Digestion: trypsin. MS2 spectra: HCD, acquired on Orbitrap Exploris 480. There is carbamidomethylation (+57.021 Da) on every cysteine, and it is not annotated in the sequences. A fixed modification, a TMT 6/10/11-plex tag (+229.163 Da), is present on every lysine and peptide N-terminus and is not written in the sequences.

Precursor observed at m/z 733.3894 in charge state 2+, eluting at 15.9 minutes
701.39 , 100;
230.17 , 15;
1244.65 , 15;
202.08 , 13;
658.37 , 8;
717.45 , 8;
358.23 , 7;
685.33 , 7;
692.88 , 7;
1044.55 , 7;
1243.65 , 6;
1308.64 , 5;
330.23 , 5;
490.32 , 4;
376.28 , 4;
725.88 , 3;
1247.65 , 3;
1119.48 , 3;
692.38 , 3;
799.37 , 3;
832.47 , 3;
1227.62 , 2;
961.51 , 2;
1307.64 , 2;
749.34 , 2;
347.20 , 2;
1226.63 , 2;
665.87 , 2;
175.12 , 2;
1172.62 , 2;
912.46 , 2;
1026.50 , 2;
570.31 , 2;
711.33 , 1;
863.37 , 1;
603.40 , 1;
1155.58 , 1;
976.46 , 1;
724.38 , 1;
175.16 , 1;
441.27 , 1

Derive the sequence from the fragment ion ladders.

The precursor sits at m/z 733.3894 with charge 2+, so the neutral mass is 1464.764 Da.

y series, C-terminal end first, starting from the mass of water plus a proton (19.018):
y1 376.28: +357.26 = K(+229.16)
y2 490.32: +114.04 = N
y3 603.40: +113.08 = L/I
y4 717.45: +114.05 = N
y5 832.47: +115.02 = D
y6 961.51: +129.04 = E
Subtracting the last y ion from MH+: 504.26 = tentatively M(+15.99) + Q, after taking off the terminal +229.16, order unknown

Here is the b series, read from the N-terminus and starting from a proton (1.007):
b1 358.23: +357.22 = Q with the terminal +229.16
b(n) 749.34: +391.11 = residues not identified by this step
b(n) 863.37: +114.03 = N
b(n) 976.46: +113.09 = L/I
What is left from the last b ion to MH+ less water: 471.30 = tentatively K(+229.16) + N, order unknown

Joining the ladders at b 358.23 and y 961.51: 147.04 = M(+15.99)

We match the spectrum to QM(+15.99)EDNINK, calculated mass 1464.765 Da. The masses do not tell L from I, so that choice is not read from the ladders.

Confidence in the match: 99%
Fragment matches: 230.17 cleaved tag; 330.23 a1; 358.23 b1; 376.28 y1; 441.27 b2-CH4SO; 490.32 y2; 570.31 b3-CH4SO; 603.40 y3; 685.33 b4-CH4SO; 701.39 prec-CH4SO++; 717.45 y4; 724.38 prec-H2O++; 749.34 b4; 799.37 b5-CH4SO; 832.47 y5; 863.37 b5; 912.46 b6-CH4SO; 961.51 y6; 976.46 b6; 1026.50 b7-CH4SO; 1044.55 y7-CH4SO